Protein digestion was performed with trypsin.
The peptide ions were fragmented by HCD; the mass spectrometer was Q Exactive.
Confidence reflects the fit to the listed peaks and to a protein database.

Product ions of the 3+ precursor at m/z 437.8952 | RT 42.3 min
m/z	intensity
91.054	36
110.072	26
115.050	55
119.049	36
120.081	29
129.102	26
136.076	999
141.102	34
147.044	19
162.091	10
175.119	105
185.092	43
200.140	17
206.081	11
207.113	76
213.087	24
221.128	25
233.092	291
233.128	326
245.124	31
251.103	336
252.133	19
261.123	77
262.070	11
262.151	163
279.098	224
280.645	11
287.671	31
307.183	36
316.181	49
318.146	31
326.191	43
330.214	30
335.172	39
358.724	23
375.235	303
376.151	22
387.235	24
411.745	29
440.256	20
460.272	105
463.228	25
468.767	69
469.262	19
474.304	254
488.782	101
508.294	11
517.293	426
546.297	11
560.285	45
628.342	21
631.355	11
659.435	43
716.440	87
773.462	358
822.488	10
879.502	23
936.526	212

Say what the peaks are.
y1 175.119, y2 262.151, y3 375.235, y4 474.304, y5 716.440, y5^2 358.724, y6 773.462, y6^2 387.235, y7 936.526, y7^2 468.767, y8^2 517.293, b2 279.098, b3 376.151, y2-NH3 245.124, a2 251.103, int. DP-CO 185.092, int. DP 213.087, int. PY-CO 233.128, int. PY 261.123, int. PYG 318.146, int. YGK[GG] 463.228, int. PYGK[GG] 560.285, immonium Y 136.076

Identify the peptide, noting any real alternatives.
YDPYGK[GG]VLSR, confident

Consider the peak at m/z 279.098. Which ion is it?
m/z 279.098 is assigned as b2, that is, the first 2 residues (YD), charge 1+.

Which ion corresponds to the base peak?
The ion observed at m/z 136.076 is immonium Y. It represents the immonium ion of tyrosine.

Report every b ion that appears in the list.
b2 and b3.